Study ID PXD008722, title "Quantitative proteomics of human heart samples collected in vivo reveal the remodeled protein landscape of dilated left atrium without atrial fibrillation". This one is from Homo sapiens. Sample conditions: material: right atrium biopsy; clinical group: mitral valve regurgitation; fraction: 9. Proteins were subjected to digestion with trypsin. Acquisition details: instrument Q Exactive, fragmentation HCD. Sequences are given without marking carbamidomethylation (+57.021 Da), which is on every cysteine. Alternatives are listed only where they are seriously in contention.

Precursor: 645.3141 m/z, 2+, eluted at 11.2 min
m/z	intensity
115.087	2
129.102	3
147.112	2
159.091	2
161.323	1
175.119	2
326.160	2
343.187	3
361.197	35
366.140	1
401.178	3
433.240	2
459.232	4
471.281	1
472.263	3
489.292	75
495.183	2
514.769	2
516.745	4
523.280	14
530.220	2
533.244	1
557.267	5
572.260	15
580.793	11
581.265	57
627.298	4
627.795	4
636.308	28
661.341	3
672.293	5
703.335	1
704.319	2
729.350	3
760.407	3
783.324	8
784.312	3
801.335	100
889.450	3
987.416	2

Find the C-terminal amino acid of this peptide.
Lysine, written K.

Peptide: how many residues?
Peptide length = 10 residues.

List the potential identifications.
EN[Deamidated]REVGDWRK
Est. probability: 0.99

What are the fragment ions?
801.335	b_7
489.292	y_3
636.308	precursor-H2O^2
572.260	b_9^2
523.280	y_8^2
580.793	y_9^2
783.324	b_7-H2O
784.312	b_7-NH3
889.450	y_7
661.341	y_5
129.102	y_1-H2O
401.178	b_3
472.263	y_3-NH3
343.187	int(WR)
760.407	y_6
514.769	y_8-NH3^2
530.220	b_4
987.416	b_8
147.112	y_1
159.091	imm W
471.281	y_3-H2O

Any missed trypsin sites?
Missed cleavages: 2; C-terminal to R3 and R9.